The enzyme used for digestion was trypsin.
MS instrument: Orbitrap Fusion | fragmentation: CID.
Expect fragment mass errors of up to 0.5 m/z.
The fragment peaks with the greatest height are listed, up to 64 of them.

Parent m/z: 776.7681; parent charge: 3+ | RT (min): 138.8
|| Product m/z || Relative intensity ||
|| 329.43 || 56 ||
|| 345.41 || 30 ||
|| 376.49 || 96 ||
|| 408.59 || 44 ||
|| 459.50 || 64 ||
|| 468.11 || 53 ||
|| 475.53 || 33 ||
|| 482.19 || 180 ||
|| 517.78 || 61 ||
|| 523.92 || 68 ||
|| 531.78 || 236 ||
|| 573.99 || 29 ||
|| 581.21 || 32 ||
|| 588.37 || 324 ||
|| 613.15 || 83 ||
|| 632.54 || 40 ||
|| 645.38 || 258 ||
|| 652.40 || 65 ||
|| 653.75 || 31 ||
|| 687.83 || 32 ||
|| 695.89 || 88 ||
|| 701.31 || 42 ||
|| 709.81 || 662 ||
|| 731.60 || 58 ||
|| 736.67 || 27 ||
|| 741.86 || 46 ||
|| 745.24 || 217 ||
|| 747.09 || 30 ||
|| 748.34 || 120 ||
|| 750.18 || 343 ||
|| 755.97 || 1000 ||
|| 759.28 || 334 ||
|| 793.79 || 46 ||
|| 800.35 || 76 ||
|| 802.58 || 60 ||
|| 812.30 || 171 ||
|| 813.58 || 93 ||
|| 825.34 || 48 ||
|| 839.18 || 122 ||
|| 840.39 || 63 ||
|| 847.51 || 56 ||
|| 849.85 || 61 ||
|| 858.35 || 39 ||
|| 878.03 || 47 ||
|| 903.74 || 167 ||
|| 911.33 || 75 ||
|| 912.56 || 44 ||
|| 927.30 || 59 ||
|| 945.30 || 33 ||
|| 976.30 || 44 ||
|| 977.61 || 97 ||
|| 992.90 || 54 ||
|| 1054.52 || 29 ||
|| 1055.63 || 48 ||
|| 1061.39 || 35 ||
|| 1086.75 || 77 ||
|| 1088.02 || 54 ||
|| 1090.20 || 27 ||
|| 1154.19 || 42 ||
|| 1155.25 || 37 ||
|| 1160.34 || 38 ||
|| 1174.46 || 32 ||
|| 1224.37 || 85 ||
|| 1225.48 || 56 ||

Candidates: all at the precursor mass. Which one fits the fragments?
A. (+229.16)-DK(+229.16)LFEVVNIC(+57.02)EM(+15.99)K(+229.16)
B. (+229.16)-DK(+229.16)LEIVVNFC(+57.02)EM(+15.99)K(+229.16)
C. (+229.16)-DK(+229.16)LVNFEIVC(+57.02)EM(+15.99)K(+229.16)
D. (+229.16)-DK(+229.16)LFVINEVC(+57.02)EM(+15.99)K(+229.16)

Answer: D
The matched b and y ions number 12 for A, 10 for B, 13 for C and 19 for D.

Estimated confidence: 0.99
Peak assignments: 376.49 y1 | 482.19 b4++ | 531.78 b5++ | 588.37 b6++ | 645.38 b7++ | 652.40 y3 | 709.81 b8++ | 748.34 y10-H2O++ | 750.18 b9-H2O++ | 759.28 b9++ | 812.30 y4 | 839.18 b10++ | 903.74 b11++ | 911.33 y5